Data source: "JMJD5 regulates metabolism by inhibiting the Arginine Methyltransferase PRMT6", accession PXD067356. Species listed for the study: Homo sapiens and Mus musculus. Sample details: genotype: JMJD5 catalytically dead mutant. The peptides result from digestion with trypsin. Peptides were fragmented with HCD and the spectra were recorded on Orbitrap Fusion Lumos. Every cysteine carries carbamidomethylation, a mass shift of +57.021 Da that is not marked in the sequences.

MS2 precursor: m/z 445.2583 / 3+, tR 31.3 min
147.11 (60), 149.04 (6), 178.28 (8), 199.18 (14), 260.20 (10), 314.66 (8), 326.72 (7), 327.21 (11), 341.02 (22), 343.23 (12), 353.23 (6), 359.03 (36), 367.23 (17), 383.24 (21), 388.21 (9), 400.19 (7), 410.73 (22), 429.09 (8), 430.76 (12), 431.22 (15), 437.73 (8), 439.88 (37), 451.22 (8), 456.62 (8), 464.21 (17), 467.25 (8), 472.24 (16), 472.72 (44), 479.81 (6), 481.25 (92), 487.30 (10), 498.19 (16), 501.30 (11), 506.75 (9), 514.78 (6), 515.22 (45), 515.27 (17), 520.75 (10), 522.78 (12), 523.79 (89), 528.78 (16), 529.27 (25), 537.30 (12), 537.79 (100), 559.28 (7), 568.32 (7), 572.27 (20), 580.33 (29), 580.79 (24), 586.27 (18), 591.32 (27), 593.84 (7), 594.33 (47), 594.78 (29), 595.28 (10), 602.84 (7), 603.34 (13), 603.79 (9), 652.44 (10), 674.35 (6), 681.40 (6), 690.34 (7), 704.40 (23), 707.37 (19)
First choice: ADRREFVSLLK
Confidence in the match: 0.98
Mods: none | Molecular formula: C59H100N18O17 | Monoisotopic mass: 1332.7514 Da | Bonds covered: 6 of 10 | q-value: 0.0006 | Organism: Homo sapiens | Precursor neutral mass: 1332.753 Da | Stretches of unproven order: A1-D2, R3-E5, F6-V7
Peak labels:
147.11  y1
260.20  y2
383.24  y9³⁺
314.66  b5²⁺
437.73  b7²⁺
481.25  b8²⁺
537.79  b9²⁺
594.33  b10²⁺
472.24  b8-H2O²⁺
528.78  b9-H2O²⁺
Probable co-eluting peptide: RKGPELPLVPVK/3 at m/z 444.95, with y3 343.23, b5 568.32, y6 652.44, b6 681.40